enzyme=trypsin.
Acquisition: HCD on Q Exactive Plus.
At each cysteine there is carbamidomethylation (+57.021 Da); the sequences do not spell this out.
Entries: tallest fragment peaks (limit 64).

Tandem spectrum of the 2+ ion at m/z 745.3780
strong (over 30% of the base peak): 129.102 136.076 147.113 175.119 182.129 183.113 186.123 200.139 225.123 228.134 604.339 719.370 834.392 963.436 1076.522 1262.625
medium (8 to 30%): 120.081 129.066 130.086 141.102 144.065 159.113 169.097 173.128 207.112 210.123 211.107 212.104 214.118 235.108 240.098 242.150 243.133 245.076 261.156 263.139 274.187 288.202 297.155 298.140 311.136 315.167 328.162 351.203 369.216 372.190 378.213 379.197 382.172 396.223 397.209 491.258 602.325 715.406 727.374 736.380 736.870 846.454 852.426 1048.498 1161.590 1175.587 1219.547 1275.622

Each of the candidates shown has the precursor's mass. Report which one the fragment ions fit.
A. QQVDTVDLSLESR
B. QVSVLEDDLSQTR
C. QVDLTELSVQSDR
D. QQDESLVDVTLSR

B; QVSVLEDDLSQTR. For the b and y ions, the match counts are 1 for A, 11 for B, 3 for C and 1 for D.

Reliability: 99%
Peak annotations: 175.119 (y1) | 200.139 (a2) | 210.123 (b2-H2O) | 211.107 (b2-NH3) | 225.123 (int(LE-H2O)) | 228.134 (b2) | 243.133 (int(LE)) | 245.076 (int(ED)) | 297.155 (b3-H2O) | 298.140 (b3-NH3) | 315.167 (b3) | 396.223 (b4-H2O) | 397.209 (b4-NH3) | 491.258 (y4) | 604.339 (y5) | 719.370 (y6) | 736.380 (precursor-H2O²⁺) | 736.870 (precursor-NH3²⁺) | 834.392 (y7) | 963.436 (y8) | 1076.522 (y9) | 1175.587 (y10) | 1262.625 (y11)